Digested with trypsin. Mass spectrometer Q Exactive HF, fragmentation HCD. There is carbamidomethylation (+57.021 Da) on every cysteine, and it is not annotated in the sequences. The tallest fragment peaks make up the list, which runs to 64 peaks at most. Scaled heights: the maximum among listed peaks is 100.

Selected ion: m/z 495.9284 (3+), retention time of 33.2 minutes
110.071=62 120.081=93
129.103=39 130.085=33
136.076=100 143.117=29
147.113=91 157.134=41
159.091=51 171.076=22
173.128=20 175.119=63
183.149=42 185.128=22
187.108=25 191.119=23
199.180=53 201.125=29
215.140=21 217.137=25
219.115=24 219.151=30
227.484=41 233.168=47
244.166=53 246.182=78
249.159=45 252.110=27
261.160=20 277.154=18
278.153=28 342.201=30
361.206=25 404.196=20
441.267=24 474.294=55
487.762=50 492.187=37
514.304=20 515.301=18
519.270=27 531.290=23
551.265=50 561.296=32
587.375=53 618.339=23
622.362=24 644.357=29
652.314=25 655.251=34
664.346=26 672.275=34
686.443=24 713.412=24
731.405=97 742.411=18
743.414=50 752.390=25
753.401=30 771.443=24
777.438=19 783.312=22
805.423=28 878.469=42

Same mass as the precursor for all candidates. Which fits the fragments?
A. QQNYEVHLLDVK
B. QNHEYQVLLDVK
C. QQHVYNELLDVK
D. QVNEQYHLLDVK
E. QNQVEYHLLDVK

Option B. b and y ions matched to peaks: 5 for A, 7 for B, 5 for C, 5 for D and 5 for E.

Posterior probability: 99%
Explained peaks: y1 +K 147.11, y2 +V 246.18, y3 +D 361.21, y4 +L 474.29, y5 +L 587.38, y6 +V 686.44, b5 672.28, y1-H2O 129.10, y1-NH3 130.09, b4-NH3 492.19, b5-NH3 655.25, b6-NH3 783.31, int. LLD 342.20, imm(H) 110.07, imm(Y) 136.08